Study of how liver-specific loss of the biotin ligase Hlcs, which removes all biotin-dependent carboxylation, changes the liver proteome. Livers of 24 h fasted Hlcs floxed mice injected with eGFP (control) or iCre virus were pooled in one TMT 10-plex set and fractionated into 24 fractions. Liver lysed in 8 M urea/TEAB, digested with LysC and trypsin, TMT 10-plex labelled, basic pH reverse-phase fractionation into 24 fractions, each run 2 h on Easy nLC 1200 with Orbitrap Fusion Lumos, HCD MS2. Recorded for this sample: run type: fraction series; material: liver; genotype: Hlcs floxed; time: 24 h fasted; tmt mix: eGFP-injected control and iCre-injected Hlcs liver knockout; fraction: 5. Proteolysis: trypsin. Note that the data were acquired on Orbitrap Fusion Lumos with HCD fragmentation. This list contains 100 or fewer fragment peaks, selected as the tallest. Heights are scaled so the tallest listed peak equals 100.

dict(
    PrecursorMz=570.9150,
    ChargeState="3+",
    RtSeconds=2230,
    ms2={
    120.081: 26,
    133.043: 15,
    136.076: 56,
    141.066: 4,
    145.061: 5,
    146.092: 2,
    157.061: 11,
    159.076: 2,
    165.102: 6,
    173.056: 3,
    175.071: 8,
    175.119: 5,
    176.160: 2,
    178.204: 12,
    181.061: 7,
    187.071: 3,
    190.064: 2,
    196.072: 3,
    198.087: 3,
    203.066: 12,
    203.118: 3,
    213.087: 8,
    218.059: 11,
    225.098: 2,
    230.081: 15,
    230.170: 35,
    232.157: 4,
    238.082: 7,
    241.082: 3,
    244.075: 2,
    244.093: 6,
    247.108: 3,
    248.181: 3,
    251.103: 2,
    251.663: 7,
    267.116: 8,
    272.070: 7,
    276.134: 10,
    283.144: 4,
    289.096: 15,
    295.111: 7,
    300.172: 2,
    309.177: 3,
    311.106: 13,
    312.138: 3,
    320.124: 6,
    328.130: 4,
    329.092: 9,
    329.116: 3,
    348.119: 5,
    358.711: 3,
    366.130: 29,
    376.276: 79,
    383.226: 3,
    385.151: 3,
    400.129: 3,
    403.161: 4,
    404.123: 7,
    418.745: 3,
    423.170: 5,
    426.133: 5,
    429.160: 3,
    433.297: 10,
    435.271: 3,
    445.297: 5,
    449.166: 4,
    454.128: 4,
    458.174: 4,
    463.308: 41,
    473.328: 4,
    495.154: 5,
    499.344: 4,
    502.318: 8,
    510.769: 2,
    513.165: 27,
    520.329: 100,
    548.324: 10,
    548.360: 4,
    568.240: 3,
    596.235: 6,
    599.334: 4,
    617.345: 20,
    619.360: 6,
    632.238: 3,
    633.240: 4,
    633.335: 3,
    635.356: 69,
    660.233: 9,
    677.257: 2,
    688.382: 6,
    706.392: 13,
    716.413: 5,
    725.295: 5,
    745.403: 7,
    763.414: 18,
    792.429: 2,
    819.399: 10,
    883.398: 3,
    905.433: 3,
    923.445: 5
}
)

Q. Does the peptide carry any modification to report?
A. Yes. Modification list: oxidation on M4, carbamidomethylation on C7 and a TMT 6/10/11-plex tag on K13.

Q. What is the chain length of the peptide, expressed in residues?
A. 13 residues in total.

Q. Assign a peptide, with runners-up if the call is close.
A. SDYM(+15.99)FQC(+57.02)GADGSK(+229.16) [secure]

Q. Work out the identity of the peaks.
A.
520.33 → y3
376.28 → y1
635.36 → y4
136.08 → immonium Y
463.31 → y2
230.17 → tag ion
366.13 → b3
513.17 → b4
120.08 → immonium F
617.35 → y4-18
763.41 → y6
133.04 → immonium C(cam)
289.10 → internal-QC(+57.02)
311.11 → internal-YM(+15.99)
706.39 → y5
203.07 → b2
218.06 → internal-C(+57.02)G
276.13 → internal-FQ
660.23 → b5
175.07 → a2
502.32 → y3-18
267.12 → internal-M(+15.99)F-28
745.40 → y6-18
404.12 → internal-C(+57.02)GAD
295.11 → internal-M(+15.99)F
251.66 → y3-18^2
688.38 → y5-18
244.09 → internal-GAD
596.24 → b5-64
495.15 → b4-18
348.12 → b3-18
145.06 → internal-GS
423.17 → internal-M(+15.99)FQ
445.30 → y2-18
923.45 → y7
426.13 → internal-DYM(+15.99)
449.17 → b4-64
232.16 → y2^2
458.17 → internal-YM(+15.99)F
905.43 → y7-18
173.06 → internal-DG
632.24 → a5
187.07 → internal-AD
309.18 → y4-18^2
190.06 → internal-C(+57.02)G-28
159.08 → internal-AD-28

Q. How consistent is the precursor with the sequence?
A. A theoretical m/z of 570.9149 puts the error at +0.2 ppm.

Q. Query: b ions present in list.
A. b2, b3, b4 and b5.

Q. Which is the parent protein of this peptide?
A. Glutathione synthetase (Gss, P51855), residues 126 to 138; it is shared, with other genes numbering 1.